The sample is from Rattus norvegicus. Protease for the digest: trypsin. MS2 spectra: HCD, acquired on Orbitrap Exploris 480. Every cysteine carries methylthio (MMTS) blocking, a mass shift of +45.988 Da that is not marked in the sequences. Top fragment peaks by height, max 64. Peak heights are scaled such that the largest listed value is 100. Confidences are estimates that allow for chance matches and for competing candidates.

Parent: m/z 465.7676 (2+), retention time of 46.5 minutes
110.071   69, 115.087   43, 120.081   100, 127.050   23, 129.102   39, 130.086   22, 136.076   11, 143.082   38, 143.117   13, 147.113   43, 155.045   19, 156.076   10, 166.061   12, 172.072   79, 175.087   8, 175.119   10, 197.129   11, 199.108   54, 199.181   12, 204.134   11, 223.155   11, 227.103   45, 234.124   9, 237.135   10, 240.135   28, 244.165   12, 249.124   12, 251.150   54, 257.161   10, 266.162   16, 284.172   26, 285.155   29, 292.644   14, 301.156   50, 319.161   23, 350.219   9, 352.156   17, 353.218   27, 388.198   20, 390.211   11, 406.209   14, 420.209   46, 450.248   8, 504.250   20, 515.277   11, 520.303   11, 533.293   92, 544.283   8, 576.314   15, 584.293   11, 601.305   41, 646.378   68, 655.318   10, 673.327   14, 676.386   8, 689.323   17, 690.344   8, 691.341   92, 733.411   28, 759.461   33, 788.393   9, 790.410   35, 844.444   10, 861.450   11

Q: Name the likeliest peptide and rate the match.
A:
1. GNLLLTGDK	firm

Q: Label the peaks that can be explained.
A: 129.102: y1-H2O, 130.086: y1-NH3, 147.113: y1, 155.045: b2-NH3, 172.072: b2, 257.161: a3, 285.155: b3, 319.161: y3, 420.209: y4, 533.293: y5, 646.378: y6, 759.461: y7

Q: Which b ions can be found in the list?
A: b2 and b3.

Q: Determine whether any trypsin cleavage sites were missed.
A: No, none.